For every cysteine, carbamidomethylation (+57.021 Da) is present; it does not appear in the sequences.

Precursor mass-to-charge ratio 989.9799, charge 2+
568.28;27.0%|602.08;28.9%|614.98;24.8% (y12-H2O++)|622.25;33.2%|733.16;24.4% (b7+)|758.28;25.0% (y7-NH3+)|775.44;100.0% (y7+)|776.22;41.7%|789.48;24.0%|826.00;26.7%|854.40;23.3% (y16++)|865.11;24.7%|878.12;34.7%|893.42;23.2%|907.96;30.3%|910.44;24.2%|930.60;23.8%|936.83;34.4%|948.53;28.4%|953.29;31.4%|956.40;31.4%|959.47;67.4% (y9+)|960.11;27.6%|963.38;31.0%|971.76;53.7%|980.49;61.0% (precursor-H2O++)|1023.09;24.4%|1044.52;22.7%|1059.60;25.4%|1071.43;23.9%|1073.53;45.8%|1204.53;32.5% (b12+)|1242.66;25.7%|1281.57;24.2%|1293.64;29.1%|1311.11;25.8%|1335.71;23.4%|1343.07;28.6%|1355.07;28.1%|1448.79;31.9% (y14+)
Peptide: AAEMQSDSTVLASLAEVEK 90%
Elemental formula: C82H139N21O33S | Precursor mass error: -5.7 ppm | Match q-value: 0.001 | Protein's organism: Prymnesium parvum | Precursor neutral mass: 1977.945 Da

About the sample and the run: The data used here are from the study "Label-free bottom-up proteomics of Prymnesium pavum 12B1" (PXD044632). Sample source (organism): Prymnesium parvum. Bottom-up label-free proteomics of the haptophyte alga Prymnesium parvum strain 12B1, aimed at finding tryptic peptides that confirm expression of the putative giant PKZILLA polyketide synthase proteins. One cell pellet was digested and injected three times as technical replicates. Conditions of this sample: strain: 12B1; material: lyophilized cell pellet; extract: tryptic peptides (urea/SDS lysate). Enzyme: trypsin. Instrument: Orbitrap Fusion (fragmentation by CID). The fragment scans are low resolution (about ±0.5 m/z).